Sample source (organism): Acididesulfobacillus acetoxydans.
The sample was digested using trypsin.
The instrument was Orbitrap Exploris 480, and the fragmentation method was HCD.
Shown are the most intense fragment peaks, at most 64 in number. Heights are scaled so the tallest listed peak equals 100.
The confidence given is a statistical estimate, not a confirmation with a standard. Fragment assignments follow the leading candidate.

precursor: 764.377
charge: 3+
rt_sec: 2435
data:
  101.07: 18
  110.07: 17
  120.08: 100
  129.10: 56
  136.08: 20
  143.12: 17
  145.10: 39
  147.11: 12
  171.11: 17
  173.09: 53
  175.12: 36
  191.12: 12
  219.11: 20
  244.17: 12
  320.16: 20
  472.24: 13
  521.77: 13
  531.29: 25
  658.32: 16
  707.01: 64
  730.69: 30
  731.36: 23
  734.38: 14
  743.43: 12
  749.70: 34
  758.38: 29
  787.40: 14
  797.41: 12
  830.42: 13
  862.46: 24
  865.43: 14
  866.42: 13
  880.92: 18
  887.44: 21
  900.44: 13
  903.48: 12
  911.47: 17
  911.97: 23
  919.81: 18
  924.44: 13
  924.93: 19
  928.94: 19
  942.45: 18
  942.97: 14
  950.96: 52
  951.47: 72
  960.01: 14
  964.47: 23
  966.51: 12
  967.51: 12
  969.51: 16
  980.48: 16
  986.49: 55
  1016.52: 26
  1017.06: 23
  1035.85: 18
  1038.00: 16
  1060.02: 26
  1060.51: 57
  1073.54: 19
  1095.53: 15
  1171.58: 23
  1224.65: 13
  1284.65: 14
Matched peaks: no ion series assigned
Best candidate: no peptide assigned
Observed mass: 2290.109 Da